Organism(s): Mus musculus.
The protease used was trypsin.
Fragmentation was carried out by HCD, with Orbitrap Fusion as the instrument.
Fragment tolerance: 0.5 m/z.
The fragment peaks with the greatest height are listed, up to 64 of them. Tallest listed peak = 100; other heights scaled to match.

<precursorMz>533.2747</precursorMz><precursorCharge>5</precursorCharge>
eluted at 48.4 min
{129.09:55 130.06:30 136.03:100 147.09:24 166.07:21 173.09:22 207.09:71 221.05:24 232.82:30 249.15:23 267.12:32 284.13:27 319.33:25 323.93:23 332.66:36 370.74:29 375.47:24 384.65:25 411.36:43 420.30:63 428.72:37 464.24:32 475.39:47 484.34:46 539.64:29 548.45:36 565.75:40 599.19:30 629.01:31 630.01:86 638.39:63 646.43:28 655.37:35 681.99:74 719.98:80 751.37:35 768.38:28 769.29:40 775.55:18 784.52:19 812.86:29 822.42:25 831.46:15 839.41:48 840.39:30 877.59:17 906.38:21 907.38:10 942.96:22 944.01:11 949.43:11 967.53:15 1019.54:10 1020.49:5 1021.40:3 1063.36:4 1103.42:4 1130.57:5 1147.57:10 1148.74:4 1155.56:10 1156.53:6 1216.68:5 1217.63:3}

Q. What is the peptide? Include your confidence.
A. QQRLELAQQEYQQLHAVWEHK
Certainty: confident, 99%

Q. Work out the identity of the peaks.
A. {"y1": 147.09, "y2": 284.13, "y4": 599.19, "y6": 769.29, "y7": 906.38, "y8": 1019.54, "y9": 1147.57, "y10++": 638.39, "y11++": 719.98, "y12++": 784.52, "b5": 655.37, "b6": 768.38, "b6++": 384.65, "b7": 839.41, "b7++": 420.30, "b8": 967.53, "b8++": 484.34, "b9++": 548.45, "y9-NH3": 1130.57, "y12-H2O++": 775.55, "b8-H2O": 949.43, "y1-H2O or b2++": 129.09, "b3++ or y3++": 207.09, "b13++ or b7-NH3": 822.42, "immonium Y": 136.03, "b7 M+1": 840.39, "y7 M+1": 907.38, "y8 M+1": 1020.49, "y9 M+1": 1148.74}

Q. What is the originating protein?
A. Protein KIBRA (Wwc1, Q5SXA9), residues 118 to 138.